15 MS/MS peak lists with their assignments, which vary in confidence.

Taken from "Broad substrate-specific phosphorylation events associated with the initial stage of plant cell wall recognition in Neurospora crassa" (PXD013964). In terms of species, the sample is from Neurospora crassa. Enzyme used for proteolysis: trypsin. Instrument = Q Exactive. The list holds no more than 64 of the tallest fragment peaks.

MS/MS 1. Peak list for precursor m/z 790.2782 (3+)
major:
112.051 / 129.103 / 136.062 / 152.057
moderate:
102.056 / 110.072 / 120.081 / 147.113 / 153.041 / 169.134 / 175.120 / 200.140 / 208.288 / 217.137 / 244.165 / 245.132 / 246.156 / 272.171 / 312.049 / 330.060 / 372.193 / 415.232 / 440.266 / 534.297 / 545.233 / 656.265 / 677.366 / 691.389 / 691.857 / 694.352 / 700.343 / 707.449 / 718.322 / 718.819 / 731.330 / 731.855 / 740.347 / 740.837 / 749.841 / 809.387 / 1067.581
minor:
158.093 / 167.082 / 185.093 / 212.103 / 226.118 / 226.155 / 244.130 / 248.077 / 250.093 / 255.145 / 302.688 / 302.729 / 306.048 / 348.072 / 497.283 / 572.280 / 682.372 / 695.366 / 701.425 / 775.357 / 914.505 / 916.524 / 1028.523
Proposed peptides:
* SGVATHQGAFEDS(+79.97)DDEDS(+79.97)DAR, 90%
Mods: phosphorylation on S13 and phosphorylation on S18
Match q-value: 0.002
Protein: Midasin (NCU06468, Q7RYV1)
Residues: 4635-4655
Measured neutral mass: 2367.813 Da
Fragment matches: immonium E 102.056, immonium H 110.072, immonium F 120.081, y1-NH3 158.093, y1 175.120, b3-H2O 226.118, b3 244.130, y2 246.156, y5-H3PO4 545.233, b9 809.387

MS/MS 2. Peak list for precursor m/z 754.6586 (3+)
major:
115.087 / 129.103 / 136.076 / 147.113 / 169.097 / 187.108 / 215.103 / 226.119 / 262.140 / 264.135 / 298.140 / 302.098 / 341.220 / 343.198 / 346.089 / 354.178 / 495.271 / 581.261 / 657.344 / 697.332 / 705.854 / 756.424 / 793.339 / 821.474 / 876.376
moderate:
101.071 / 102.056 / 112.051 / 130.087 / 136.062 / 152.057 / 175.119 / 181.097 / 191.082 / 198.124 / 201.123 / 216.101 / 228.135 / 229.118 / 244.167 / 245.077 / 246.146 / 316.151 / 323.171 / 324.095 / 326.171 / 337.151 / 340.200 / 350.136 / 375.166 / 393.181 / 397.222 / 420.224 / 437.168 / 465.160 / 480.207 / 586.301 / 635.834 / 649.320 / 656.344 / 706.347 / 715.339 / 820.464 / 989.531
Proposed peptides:
* VDEGYISQGPNKT(+79.97)PDTSMDK, 85%
Mods: phosphorylation on T13
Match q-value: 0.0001
Protein: Dim2-associated protein 1 (dap-1, V5IMT0)
Residues: 1047-1066
Measured neutral mass: 2260.954 Da
Fragment matches: immonium Q 101.071, immonium E 102.056, y1-H2O 129.103, y1-NH3 130.087, immonium Y 136.076, y1 147.113, a2 187.108, b2 215.103, y2 262.140, int DEG 302.098, a3 316.151, int PNK 340.200, int EGY 350.136, y3-H2O 375.166, y3 393.181, int GPNK 397.222, int DEGY 465.160, y5 581.261, y7 793.339, y8-H3PO4 876.376

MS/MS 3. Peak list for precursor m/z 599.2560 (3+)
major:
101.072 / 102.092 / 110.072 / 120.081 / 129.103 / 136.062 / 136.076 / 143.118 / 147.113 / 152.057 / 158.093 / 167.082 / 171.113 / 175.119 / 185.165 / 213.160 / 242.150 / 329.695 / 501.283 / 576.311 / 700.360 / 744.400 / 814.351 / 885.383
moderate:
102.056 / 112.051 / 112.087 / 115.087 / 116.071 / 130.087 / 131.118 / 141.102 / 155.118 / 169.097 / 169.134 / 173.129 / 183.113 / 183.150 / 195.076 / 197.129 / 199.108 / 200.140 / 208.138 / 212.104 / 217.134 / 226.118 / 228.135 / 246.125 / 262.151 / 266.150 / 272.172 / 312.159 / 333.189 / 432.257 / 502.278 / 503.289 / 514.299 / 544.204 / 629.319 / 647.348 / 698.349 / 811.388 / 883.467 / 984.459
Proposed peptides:
* TSDEFY(+79.97)TQPASSLNR, 35%
* TSDEFYT(+79.97)QPASSLNR, 30%
* TS(+79.97)DEFYTQPASSLNR, 20%
* T(+79.97)SDEFYTQPASSLNR, 5%
The fragments leave the site open.
Protein: DUF8035 domain-containing protein (NCU08334, Q7SGS8)
Residues: 141-155
Measured neutral mass: 1794.746 Da
Fragment matches for the first candidate: immonium Q 101.072, immonium E 102.056, immonium R-NH3 112.087, immonium F 120.081, immonium Y 136.076, y1-NH3 158.093, y1 175.119, y5 576.311, y6 647.348, y7 744.400

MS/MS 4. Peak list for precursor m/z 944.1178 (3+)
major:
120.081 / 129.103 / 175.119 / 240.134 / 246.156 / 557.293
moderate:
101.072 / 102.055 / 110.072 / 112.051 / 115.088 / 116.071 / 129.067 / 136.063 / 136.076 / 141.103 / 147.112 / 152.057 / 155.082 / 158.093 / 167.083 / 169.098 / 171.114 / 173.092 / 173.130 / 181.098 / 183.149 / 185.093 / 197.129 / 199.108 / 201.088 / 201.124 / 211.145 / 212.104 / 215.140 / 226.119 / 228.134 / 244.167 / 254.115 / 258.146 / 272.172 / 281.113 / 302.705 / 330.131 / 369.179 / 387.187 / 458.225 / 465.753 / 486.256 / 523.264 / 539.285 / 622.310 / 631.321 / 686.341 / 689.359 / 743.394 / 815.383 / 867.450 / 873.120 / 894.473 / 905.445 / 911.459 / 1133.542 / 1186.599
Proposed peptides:
* DPERPRPQS(+79.97)PTDKILDSEALSGDAR, 85%
Mods: phosphorylation on S9
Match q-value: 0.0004
Protein: Uncharacterized protein (NCU09017, Q7S0R6)
Residues: 102-126
Measured neutral mass: 2829.332 Da
Fragment matches: immonium Q 101.072, immonium E 102.055, y1-NH3 158.093, y1 175.119, y3^2 181.098, a2 185.093, y2 246.156, b9-H3PO4^2 523.264, b11-H3PO4^2 622.310, y7 689.359, p-H3PO4^3 911.459, y11 1133.542, b22-H3PO4^2 1186.599

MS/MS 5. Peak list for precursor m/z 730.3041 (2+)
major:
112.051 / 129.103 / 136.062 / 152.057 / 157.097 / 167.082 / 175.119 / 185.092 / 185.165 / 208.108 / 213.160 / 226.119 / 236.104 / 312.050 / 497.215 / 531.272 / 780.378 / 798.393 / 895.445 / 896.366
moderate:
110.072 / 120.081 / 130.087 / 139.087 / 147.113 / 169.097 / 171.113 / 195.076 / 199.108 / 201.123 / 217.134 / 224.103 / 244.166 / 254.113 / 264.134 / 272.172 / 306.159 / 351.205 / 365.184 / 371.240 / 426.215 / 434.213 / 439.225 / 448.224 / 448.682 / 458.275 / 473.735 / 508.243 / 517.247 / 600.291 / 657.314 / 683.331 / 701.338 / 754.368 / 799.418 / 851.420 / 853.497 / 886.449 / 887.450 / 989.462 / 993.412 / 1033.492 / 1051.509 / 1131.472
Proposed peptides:
* VLSS(+79.97)PPTS(+79.97)PGAMR, 65%
* VLS(+79.97)SPPTS(+79.97)PGAMR, 35%
The fragments leave the site open.
Protein: Sterol 3-beta-glucosyltransferase (apg-12, Q7S1I0)
Residues: 1533-1545
Measured neutral mass: 1458.594 Da
Fragment matches for the first candidate: y1 175.119, a2 185.165, b2 213.160, int PGA 226.119, y2 306.159, y4 434.213, y9-H3PO4^2 448.224, y8^2 448.682, y9^2 497.215, y5 531.272, y6-H3PO4 600.291, y7-H3PO4 701.338, y8-H3PO4 798.393, y9-H3PO4 895.445, y8 896.366, y9 993.412

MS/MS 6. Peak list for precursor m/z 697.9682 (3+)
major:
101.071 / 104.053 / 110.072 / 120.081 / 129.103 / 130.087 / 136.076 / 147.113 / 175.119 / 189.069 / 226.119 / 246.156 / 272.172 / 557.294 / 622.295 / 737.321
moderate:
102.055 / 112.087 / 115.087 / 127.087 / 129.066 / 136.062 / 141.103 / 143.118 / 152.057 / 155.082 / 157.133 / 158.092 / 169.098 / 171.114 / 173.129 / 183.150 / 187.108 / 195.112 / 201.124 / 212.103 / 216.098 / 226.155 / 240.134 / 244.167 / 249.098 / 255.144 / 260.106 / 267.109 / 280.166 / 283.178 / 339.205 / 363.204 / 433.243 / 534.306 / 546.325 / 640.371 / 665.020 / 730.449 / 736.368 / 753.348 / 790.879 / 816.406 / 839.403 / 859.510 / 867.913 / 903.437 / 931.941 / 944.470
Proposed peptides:
* MGAGPGPRPHS(+79.97)MVDFNDAR, 99%
Mods: phosphorylation on S11
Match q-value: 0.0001
Protein: Uncharacterized protein (NCU00541, V5IQL3)
Residues: 95-113
Measured neutral mass: 2090.883 Da
Fragment matches: immonium M 104.053, immonium H 110.072, immonium R-NH3 112.087, immonium F 120.081, y1-NH3 158.092, y1 175.119, b2 189.069, int GPG 212.103, int AGP 226.119, y2 246.156, b3 260.106, y5 622.295, y6 737.321, y14-H3PO4^2 790.879, y15-H3PO4^2 839.403, y16-H3PO4^2 867.913, y17-H3PO4^2 903.437, y18-H3PO4^2 931.941

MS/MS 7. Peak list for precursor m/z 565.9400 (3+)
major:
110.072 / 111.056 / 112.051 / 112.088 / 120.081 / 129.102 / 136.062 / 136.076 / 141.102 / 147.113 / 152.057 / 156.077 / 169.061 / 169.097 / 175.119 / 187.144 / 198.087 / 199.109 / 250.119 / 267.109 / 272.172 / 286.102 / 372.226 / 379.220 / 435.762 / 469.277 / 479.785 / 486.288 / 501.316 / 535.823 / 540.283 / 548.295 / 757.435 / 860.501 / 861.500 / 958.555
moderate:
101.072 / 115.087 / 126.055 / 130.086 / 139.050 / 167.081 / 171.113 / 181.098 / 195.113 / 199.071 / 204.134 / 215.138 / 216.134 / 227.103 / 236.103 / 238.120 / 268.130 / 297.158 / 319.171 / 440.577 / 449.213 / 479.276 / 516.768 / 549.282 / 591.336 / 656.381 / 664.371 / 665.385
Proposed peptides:
* EGGS(+79.97)SQVTLTQRPAGK, 50%
* EGGSS(+79.97)QVTLTQRPAGK, 50%
The fragments leave the site open.
Protein: Transcription factor iws-1 (iws-1, Q870S2)
Residues: 346-361
Measured neutral mass: 1694.798 Da
Fragment matches for the first candidate: immonium Q 101.072, immonium R-NH3 112.088, y1-H2O 129.102, y1-NH3 130.086, y1 147.113, b2-H2O 169.061, y2 204.134, y4 372.226, y7^2 379.220, y8^2 435.762, y9^2 486.288, y10^2 535.823, y11-NH3^2 591.336, y6 656.381, y7 757.435

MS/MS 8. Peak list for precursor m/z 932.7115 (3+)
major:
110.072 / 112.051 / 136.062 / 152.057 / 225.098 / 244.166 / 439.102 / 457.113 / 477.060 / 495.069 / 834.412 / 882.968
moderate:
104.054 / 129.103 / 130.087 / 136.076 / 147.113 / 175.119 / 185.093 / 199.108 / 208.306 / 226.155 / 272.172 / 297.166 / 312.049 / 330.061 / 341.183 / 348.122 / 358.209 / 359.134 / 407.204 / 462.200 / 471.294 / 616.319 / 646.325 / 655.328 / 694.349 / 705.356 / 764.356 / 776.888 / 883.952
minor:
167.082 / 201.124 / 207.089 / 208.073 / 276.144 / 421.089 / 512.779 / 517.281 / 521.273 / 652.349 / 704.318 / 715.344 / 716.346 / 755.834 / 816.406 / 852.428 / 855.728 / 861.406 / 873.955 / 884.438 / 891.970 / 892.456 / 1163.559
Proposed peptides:
* HSVT(+79.97)APSRTSNGYDS(+79.97)ANGEPSYNPK, 25%
* HSVTAPSRTSNGY(+79.97)DS(+79.97)ANGEPSYNPK, 10%
* HSVT(+79.97)APSRTSNGY(+79.97)DSANGEPSYNPK, 10%
* HSVT(+79.97)APSRTS(+79.97)NGYDSANGEPSYNPK, 5%
The fragments leave the site open.
Measured neutral mass: 2795.113 Da
Fragment matches for the first candidate: immonium H 110.072, y1-H2O 129.103, y1-NH3 130.087, immonium Y 136.076, y1 147.113, b2-H2O 207.089, b2 225.098, y2-H2O 226.155, y2 244.166, y3-NH3 341.183, y3 358.209, b4-H3PO4 407.204, int PSYN 462.200, y4 521.273, y6 705.356

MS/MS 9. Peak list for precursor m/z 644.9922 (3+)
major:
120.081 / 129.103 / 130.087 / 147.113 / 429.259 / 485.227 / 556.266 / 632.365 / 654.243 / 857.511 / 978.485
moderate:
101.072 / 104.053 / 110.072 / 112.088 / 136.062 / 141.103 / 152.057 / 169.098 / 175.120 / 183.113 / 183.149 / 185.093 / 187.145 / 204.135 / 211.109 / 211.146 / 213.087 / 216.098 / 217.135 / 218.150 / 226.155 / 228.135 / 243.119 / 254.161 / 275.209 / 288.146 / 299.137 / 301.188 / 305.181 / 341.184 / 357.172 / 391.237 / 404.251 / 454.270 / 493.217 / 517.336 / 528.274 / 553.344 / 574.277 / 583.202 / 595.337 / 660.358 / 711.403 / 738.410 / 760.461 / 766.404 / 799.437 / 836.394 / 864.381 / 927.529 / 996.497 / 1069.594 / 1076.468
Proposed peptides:
* RMS(+79.97)QAPLPDPKDIVSAK, 99%
Mods: phosphorylation on S3
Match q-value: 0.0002
Protein: Elongation of fatty acids protein (NCU06694, Q1K743)
Residues: 304-320
Measured neutral mass: 1931.955 Da
Fragment matches: immonium Q 101.072, immonium M 104.053, immonium R-NH3 112.088, y1-H2O 129.103, y1-NH3 130.087, int AP-CO 141.103, y1 147.113, int AP 169.098, int PL-CO 183.149, int PD-CO 185.093, int PL 211.146, int PD 213.087, y2 218.150, int PK 226.155, b4-H3PO4^2 243.119, b2 288.146, y3 305.181, int DPK 341.184, b3-H3PO4 357.172, y4 404.251, y8^2 429.259, int PKDI 454.270, b4-H3PO4 485.227, y5 517.336, b5-H3PO4 556.266, b4 583.202, y6 632.365, b5 654.243, y7 760.461, b7-H3PO4 766.404, y8 857.511, b7 864.381, b9-H3PO4 978.485, y10 1069.594, b9 1076.468

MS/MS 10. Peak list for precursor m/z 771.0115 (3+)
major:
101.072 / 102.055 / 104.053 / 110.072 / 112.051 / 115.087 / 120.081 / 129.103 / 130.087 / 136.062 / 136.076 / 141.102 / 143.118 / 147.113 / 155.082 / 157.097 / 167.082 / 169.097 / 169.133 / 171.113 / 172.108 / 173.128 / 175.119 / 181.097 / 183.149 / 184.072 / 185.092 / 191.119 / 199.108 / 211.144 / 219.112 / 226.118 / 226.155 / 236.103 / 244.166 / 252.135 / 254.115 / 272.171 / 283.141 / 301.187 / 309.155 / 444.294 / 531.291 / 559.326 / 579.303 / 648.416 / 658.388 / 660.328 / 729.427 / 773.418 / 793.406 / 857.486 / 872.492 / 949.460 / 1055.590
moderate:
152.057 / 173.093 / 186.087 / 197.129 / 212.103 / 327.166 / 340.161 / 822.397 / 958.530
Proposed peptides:
* RGTFDS(+79.97)LY(+79.97)GPGQVIETGPTR, 50%
* RGT(+79.97)FDS(+79.97)LYGPGQVIETGPTR, 20%
* RGT(+79.97)FDSLY(+79.97)GPGQVIETGPTR, 20%
The fragments leave the site open.
Protein: CorA family metal ion transporter (NCU11312, A7UWR3)
Residues: 38-57
Measured neutral mass: 2310.013 Da
Fragment matches for the first candidate: immonium Q 101.072, immonium E 102.055, immonium F 120.081, immonium Y 136.076, y1 175.119, y5 531.291, y6 660.328, y7 773.418, y8 872.492

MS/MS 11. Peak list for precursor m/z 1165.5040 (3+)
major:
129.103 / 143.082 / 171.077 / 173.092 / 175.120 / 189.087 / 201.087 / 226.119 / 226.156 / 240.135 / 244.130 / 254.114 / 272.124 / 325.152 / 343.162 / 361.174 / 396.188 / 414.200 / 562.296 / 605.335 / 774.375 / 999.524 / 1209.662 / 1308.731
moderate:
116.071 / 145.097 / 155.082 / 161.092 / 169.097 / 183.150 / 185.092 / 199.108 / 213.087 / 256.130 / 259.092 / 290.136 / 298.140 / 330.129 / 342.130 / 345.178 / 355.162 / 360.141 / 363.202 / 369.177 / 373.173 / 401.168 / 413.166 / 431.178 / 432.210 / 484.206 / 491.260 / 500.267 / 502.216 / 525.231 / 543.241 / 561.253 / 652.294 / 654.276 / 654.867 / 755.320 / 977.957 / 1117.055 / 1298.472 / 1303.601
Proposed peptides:
* STTAAEETPAALS(+79.97)DDGEDDDDVPLPKPDAQSTR, 65%
* STTAAEET(+79.97)PAALSDDGEDDDDVPLPKPDAQSTR, 25%
The fragments leave the site open.
Protein: DNA polymerase delta subunit 3 (NCU07998, Q7SAP2)
Residues: 267-299
Measured neutral mass: 3493.490 Da
Fragment matches for the first candidate: int AA 143.082, int TA-CO 145.097, int TA-H2O 155.082, a2 161.092, int PA 169.097, b2-H2O 171.077, int TA 173.092, y1 175.120, int PD-CO 185.092, b2 189.087, int TP 199.108, int AE 201.087, int PD 213.087, int TAA-H2O 226.119, int PK 226.156, int PAA 240.135, int TAA 244.130, int EE 259.092, b3-H2O 272.124, b3 290.136, int AEE 330.129, int EET-H2O 342.130, b4-H2O 343.162, int TTAA 345.178, int EET 360.141, b4 361.174, y3 363.202, int TAAE 373.173, int AAEE 401.168, b5-H2O 414.200, int AEET 431.178, b5 432.210, y4 491.260, y9^2 500.267, b6-H2O 543.241, b6 561.253, y5 562.296, y11^2 605.335, y12^2 654.867, y7 774.375, y18^2 977.957, y9 999.524, y11 1209.662, y25-H3PO4^2 1303.601, y12 1308.731

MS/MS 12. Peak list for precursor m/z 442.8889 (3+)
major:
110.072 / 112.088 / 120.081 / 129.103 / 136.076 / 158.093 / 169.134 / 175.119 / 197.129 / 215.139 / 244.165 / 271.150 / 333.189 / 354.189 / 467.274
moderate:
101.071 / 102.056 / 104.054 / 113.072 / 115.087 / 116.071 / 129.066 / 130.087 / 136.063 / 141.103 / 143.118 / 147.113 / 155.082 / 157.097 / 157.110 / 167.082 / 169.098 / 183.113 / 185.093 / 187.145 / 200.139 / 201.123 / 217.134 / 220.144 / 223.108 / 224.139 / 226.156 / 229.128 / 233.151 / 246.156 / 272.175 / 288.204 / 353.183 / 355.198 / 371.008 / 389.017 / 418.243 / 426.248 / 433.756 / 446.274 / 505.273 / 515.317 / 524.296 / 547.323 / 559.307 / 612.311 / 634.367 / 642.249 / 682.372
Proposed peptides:
* RNT(+79.97)ITNTLSAR, 80%
* RNTIT(+79.97)NTLSAR, 15%
The fragments leave the site open.
Protein: Uncharacterized protein (NCU06081, V5IKJ0)
Residues: 123-133
Measured neutral mass: 1325.645 Da
Fragment matches for the first candidate: immonium R-NH3 112.088, y1-H2O 157.110, y1-NH3 158.093, y1 175.119, y2-NH3 229.128, y2 246.156, b2 271.150, y3 333.189, b3-H3PO4 354.189, y4 446.274, b4-H3PO4 467.274, y5 547.323, b6-H3PO4 682.372

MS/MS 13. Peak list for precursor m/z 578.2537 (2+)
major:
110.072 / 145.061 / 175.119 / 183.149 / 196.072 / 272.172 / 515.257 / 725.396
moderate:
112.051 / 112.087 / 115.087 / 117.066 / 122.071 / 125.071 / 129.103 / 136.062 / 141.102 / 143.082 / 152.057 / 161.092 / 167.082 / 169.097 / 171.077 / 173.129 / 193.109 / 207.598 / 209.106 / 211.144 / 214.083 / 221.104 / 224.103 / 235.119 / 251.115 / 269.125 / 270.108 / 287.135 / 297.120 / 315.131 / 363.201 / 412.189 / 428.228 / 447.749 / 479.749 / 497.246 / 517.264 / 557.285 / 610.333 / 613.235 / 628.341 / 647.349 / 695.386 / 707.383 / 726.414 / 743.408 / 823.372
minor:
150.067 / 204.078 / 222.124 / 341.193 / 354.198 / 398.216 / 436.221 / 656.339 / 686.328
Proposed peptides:
* GSSTPLSSS(+79.97)PR, 98%
Mods: phosphorylation on S9
Protein: CCCH zinc finger and SMR domain-containing protein (NCU07418, Q7S1F5)
Residues: 82-92
Measured neutral mass: 1154.493 Da
Fragment matches: immonium R-NH3 112.087, a2 117.066, b2 145.061, y1 175.119, b3-H2O 214.083, y2 272.172, b4-H2O 315.131, y3-H3PO4 341.193, y7-H3PO4^2 363.201, y7^2 412.189, y4-H3PO4 428.228, y5-H3PO4 515.257, y5 613.235, y6-H3PO4 628.341, y7-H3PO4 725.396, y7 823.372

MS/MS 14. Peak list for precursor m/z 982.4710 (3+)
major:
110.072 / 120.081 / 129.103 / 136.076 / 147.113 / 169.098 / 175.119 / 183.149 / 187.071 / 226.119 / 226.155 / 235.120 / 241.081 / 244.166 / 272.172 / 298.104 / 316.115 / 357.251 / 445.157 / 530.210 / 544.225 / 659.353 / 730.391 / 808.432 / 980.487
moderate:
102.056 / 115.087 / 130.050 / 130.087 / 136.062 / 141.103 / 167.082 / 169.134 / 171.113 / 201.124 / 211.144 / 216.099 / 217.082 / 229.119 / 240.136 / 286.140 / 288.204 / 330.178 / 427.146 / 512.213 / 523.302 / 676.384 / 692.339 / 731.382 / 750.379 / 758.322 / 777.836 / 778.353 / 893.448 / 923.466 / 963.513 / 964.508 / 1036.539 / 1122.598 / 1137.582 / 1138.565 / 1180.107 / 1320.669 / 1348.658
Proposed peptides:
* GRDNSVGSQS(+79.97)PAPLPHQTLDPTSPPGPR, 45%
* GRDNS(+79.97)VGSQSPAPLPHQTLDPTSPPGPR, 30%
* GRDNSVGS(+79.97)QSPAPLPHQTLDPTSPPGPR, 15%
The fragments leave the site open.
Protein: Uncharacterized protein (NCU04102, Q1K6V4)
Residues: 307-334
Measured neutral mass: 2944.391 Da
Fragment matches for the first candidate: immonium H 110.072, y1 175.119, y2 272.172, int PTS 286.140, b5-H2O 512.213, y5 523.302, int PHQTLD 692.339, y14^2 750.379, y8 808.432, y9 923.466, y10 1036.539, y11 1137.582, b14-H3PO4 1348.658

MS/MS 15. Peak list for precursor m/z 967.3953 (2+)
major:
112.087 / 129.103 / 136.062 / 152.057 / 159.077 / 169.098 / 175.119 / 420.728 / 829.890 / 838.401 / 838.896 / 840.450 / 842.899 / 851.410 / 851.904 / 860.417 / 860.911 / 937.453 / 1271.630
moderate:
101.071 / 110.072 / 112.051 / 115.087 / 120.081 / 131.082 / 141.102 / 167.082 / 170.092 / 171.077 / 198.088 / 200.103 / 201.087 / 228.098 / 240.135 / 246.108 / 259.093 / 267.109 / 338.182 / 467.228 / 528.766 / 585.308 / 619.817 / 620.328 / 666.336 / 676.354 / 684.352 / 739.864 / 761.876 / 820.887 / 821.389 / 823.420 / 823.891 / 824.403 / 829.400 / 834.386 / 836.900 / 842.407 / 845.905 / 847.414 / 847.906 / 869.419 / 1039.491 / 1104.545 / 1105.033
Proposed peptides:
* QS(+79.97)SNTS(+79.97)LTDFNTFRR, 45%
* QSS(+79.97)NTS(+79.97)LTDFNTFRR, 25%
* QSSNT(+79.97)S(+79.97)LTDFNTFRR, 10%
The fragments leave the site open.
Measured neutral mass: 1932.776 Da
Fragment matches for the first candidate: a1 101.071, immonium R-NH3 112.087, immonium F 120.081, y1 175.119, b2-H3PO4 198.088, y8^2 528.766, y9^2 585.308, y10-H3PO4^2 619.817, y5-NH3 676.354, y6-NH3 823.420, y6 840.450, y7-H2O 937.453, y8-NH3 1039.491